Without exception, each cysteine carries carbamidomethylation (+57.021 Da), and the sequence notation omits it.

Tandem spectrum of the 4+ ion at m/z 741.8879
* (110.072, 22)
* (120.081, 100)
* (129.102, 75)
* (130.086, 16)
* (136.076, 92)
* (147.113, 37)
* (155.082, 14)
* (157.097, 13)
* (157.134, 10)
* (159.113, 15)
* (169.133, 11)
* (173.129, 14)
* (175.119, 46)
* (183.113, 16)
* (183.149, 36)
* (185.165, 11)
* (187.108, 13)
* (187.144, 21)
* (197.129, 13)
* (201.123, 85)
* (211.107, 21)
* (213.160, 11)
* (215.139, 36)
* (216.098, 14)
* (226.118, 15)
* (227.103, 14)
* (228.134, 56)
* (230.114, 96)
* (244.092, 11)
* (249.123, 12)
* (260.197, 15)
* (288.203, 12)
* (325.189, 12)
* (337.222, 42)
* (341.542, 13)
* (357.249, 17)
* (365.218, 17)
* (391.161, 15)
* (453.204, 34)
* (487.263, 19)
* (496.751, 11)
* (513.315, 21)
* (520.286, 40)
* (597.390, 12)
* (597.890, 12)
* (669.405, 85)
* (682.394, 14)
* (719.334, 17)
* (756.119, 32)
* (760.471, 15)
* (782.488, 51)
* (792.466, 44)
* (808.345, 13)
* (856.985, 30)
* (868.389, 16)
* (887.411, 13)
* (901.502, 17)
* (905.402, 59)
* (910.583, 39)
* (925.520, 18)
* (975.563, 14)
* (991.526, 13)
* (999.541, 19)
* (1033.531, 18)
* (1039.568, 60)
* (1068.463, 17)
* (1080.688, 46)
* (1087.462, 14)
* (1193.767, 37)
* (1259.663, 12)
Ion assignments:
136.076 Y immonium
175.119 y1
187.144 a2
197.129 b2-H2O
215.139 b2
325.189 int(LPN)
391.161 int(GSM[Oxidation]V)
597.390 y11(2+)
597.890 y11(2+) iso1
669.405 y6
719.334 b7-H2O
760.471 y15-CH4SO(2+)
782.488 y7
792.466 y15(2+)
856.985 y16(2+)
868.389 b8
910.583 y8
999.541 y19(2+)
1080.688 y10
1193.767 y11
Plausible peptides:
1. LTGSYNTMVGNNEGSM[Oxidation]VLGLKLPNLLGR: high
Modified residues: oxidation on M16
Chemical formula: C127H214N36O41S2
Calculated monoisotopic mass: 2963.5209 Da
Explained intensity: 34%
Cleavages seen: 11 of 27
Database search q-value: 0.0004
Protein: Sorting and assembly machinery component 50 homolog (SAMM50, Q9Y512)
Taxon: Homo sapiens
Residues whose order the peaks leave open: L1-T2, G3-M8, G10-N12, G14-V17, G19-L20, P23-G27

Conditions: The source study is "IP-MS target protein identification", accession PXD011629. The enzyme used for digestion was trypsin. Method used for fragmentation: HCD.